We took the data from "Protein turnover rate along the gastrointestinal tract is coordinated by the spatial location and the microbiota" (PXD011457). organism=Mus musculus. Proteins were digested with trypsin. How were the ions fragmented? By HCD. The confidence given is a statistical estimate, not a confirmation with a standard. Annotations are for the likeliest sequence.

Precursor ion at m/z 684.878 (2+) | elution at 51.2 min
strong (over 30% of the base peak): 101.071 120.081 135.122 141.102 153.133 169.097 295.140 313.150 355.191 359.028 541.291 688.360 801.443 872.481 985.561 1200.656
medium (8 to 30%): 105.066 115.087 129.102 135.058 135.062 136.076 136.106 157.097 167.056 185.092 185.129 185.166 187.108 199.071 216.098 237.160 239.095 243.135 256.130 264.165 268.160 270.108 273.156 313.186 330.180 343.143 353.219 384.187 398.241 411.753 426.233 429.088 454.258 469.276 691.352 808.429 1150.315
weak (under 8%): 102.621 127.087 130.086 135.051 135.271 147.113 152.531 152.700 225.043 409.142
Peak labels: 153.133 = y1+ +K(+6), 268.160 = y2+ +D, 355.191 = y3+ +S, 454.258 = y4+ +V, 541.291 = y5+ +S, 688.360 = y6+ +F, 801.443 = y7+ +L, 872.481 = y8+ +A, 985.561 = y9+ +L, 1200.656 = y11+ +SQ, 169.097 = b2+ +AP, 256.130 = b3+ +S, 384.187 = b4+ +Q, 135.122 = y1-H2O+, 136.106 = y1-NH3+, 141.102 = a2+, 157.097 = internal-PS-CO, 185.092 = internal-PS, 185.129 = internal-LA, 187.108 = internal-SV, 216.098 = internal-SQ, 295.140 = internal-PSQ-H2O, 313.150 = internal-PSQ, 313.186 = internal-QLA, 426.233 = internal-PSQL, 101.071 = imm Q, 120.081 = imm F
Suggested sequence: APSQLALFSVSDK(+6)
Chance of being right: 99%
Mods: a heavy SILAC label on K13
Formula: C55[13C]6H99N15O20
Theoretical neutral mass: 1367.7392 Da
Share of listed intensity explained: 68%
Bond coverage: 11 of 12
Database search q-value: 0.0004
Source protein: Bifunctional purine biosynthesis protein ATIC (Atic, Q9CWJ9)
Protein's organism: Mus musculus
Neutral mass: 1367.741 Da
Order not shown by the fragments: A1-P2